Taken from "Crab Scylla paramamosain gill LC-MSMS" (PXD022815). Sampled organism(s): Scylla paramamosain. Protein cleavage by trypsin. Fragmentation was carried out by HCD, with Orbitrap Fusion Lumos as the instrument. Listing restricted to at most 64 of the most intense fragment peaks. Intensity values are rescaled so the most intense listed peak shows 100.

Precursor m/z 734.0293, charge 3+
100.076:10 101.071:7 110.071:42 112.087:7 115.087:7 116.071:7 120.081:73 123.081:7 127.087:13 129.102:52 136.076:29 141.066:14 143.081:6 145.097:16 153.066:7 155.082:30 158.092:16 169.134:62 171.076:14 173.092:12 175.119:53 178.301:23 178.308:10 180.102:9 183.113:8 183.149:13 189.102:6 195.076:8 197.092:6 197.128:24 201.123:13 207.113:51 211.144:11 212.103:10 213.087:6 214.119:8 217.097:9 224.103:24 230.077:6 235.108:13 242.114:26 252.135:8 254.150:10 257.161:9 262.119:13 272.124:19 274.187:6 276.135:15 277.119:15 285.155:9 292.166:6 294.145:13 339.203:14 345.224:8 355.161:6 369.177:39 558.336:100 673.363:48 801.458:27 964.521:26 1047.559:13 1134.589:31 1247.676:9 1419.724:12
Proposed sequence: ATSFNPVGDISM[+15.9949]YKDGGVAVR [very likely]
Modifications: oxidation on M12
Share of listed intensity explained: 52%
Bonds covered: 8 of 20
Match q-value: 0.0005
Annotation:
- 112.087: imm(R-NH3)
- 120.081: imm(F)
- 136.076: imm(Y)
- 145.097: a2
- 155.082: b2-H2O
- 158.092: y1-NH3
- 173.092: b2
- 175.119: y1
- 214.119: int. GGV
- 230.077: int. DGG
- 242.114: b3-H2O
- 254.150: int. PVG
- 257.161: y2-NH3
- 272.124: int. VGD
- 274.187: y2
- 285.155: int. GGVA
- 345.224: y3
- 369.177: int. PVGD
- 558.336: y6
- 673.363: y7
- 801.458: y8
- 964.521: y9
- 1047.559: y10-CH4SO
- 1134.589: y11-CH4SO
- 1247.676: y12-CH4SO
- 1419.724: y14-CH4SO